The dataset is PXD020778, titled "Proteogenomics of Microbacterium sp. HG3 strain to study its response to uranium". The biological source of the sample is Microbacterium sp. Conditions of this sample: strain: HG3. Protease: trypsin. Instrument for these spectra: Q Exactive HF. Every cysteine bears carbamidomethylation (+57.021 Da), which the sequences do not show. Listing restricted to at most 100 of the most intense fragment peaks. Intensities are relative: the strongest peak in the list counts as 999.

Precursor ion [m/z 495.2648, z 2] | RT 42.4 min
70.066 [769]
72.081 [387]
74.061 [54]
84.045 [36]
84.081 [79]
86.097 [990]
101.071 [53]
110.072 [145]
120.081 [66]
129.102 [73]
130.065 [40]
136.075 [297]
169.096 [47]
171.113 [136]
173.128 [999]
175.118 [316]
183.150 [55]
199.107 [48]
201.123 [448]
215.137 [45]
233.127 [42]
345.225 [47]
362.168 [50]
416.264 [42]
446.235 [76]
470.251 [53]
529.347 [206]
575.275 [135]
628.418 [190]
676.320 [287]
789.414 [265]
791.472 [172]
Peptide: SILTEVGDR
Certainty: confident, 99%
Error: -3.9 ppm
Matched intensity: 61%
Backbone bonds with an ion: 5 of 8
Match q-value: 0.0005
Fragment ions:
  175.118 y1
  446.235 y4
  575.275 y5
  676.320 y6
  789.414 y7
  201.123 b2
  173.128 a2
  215.137 int. LT
  72.081 Imm-V
  74.061 Imm-T
  84.045 Imm-E-H2O
  86.097 Imm-L/I